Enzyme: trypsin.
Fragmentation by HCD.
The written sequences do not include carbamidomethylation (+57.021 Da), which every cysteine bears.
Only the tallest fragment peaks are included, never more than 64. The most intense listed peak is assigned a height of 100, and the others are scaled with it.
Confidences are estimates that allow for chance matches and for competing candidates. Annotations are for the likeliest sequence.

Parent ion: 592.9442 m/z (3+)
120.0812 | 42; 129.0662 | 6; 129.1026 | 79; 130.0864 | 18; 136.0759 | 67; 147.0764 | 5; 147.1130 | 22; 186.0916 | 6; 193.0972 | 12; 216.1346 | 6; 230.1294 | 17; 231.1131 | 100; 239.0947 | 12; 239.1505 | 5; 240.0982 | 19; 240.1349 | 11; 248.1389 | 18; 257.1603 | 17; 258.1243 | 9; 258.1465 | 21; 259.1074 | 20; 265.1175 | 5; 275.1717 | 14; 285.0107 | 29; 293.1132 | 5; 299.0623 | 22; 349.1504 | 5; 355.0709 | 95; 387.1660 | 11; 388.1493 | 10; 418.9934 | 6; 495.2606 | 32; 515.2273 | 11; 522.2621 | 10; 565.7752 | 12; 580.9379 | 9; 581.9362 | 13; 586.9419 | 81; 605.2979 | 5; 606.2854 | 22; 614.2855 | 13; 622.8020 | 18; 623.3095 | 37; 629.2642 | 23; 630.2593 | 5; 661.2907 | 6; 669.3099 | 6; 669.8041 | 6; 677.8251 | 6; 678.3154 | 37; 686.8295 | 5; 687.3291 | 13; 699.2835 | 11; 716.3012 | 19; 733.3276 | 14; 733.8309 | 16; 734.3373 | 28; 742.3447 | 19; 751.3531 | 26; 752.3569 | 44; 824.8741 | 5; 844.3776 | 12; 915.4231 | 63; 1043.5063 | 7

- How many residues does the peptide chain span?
  Length: 14 residues.

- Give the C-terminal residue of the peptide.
  K, lysine.

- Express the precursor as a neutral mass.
  From (m/z − 1.00728) × 3 we get 1775.811 Da.

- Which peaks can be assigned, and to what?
  147.1130	y1
275.1717	y2
495.2606	y4
623.3095	y5
752.3569	y6
915.4231	y7
1043.5063	y8
522.2621	y8²⁺
565.7752	y9²⁺
622.8020	y10²⁺
686.8295	y11²⁺
751.3531	y12²⁺
824.8741	y13²⁺
129.1026	y1-H2O
130.0864	y1-NH3
257.1603	y2-H2O
258.1465	y2-NH3
606.2854	y5-NH3
734.3373	y6-H2O
614.2855	y10-NH3²⁺
677.8251	y11-H2O²⁺
678.3154	y11-NH3²⁺
742.3447	y12-H2O²⁺
258.1243	b2-H2O
259.1074	b2-NH3
387.1660	b3-H2O
388.1493	b3-NH3
515.2273	b4-H2O
629.2642	b5-H2O
630.2593	b5-NH3
716.3012	b6-H2O
661.2907	b11-H2O²⁺
248.1389	a2
586.9419	p-H2O³⁺
216.1346	internal SK
265.1175	internal YE-CO
293.1132	internal YE
349.1504	internal QGY
120.0812	immonium F
136.0759	immonium Y

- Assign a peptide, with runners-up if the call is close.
  QFEQNSKYEQGYQK
Confidence: 99%

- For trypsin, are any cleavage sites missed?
  1 in total, after K7.

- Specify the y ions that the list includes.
  y1, y2, y4, y5, y6, y7, y8, y9, y10, y11, y12 and y13.